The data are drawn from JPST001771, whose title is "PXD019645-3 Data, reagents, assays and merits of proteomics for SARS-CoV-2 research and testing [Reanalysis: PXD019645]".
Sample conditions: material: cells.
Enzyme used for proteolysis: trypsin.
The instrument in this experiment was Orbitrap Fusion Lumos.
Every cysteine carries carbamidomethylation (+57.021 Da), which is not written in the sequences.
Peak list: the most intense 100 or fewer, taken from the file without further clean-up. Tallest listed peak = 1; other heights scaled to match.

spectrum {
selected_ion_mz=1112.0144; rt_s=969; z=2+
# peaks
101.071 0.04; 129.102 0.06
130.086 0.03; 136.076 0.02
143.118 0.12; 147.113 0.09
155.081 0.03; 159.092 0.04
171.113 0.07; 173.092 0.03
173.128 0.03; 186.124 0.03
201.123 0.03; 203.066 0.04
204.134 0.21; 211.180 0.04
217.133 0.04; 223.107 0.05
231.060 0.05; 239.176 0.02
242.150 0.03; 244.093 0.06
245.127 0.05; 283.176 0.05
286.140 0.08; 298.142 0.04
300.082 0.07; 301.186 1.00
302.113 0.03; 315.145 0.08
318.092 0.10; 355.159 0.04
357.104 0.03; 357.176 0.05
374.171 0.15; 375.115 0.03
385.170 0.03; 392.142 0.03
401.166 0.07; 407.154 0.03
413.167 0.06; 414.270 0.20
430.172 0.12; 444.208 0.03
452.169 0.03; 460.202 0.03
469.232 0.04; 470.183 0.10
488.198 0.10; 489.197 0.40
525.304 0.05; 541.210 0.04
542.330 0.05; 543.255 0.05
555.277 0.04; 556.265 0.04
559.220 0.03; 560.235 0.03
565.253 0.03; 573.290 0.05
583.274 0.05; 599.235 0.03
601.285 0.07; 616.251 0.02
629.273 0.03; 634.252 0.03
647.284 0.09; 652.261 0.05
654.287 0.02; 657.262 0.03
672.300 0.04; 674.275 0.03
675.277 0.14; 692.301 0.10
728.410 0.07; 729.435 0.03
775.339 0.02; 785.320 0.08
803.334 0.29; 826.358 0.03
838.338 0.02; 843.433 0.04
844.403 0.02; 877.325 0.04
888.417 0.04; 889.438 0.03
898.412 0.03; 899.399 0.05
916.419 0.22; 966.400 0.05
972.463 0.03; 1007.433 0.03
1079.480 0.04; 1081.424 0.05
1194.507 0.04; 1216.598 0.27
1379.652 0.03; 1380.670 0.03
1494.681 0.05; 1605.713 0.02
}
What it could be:
1) GLDDSLQDYPFEDWQLPGK [99%]
Modified residues: none
Molecular formula: C101H143N23O34
Theoretical neutral mass: 2222.0168 Da
Error: -1.1 ppm
Bonds covered: 15 of 18
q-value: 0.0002
Neutral mass: 2222.014 Da
Peak annotations: 101.071 (imm Q) | 129.102 (y1-H2O) | 130.086 (y1-NH3) | 136.076 (imm Y) | 143.118 (a2) | 147.113 (y1) | 155.081 (int. PG) | 159.092 (imm W) | 171.113 (b2) | 173.128 (int. SL-CO) | 186.124 (y2-H2O) | 201.123 (int. SL) | 203.066 (int. DS) | 204.134 (y2) | 217.133 (int. PF-CO) | 231.060 (int. DD) | 242.150 (int. LQ) | 244.093 (int. QD) | 245.127 (int. PF) | 283.176 (y3-H2O) | 286.140 (b3) | 300.082 (int. DDS-H2O) | 301.186 (y3) | 302.113 (int. DW) | 315.145 (int. WQ) | 318.092 (int. DDS) | 357.176 (int. LQD) | 374.171 (int. PFE) | 392.142 (int. FED) | 401.166 (b4) | 407.154 (int. QDY) | 414.270 (y4) | 430.172 (int. DWQ) | 444.208 (int. DSLQ) | 460.202 (a5) | 470.183 (b5-H2O) | 488.198 (b5) | 489.197 (int. PFED) | 525.304 (y5-NH3) | 542.330 (y5) | 543.255 (int. DWQL) | 573.290 (a6) | 583.274 (b6-H2O) | 601.285 (b6) | 675.277 (int. PFEDW) | 728.410 (y6) | 803.334 (int. PFEDWQ) | 826.358 (b8-H2O) | 843.433 (y7) | 1007.433 (b9) | 1216.598 (y10) | 1379.652 (y11) | 1494.681 (y12) | 1605.713 (y13-NH3)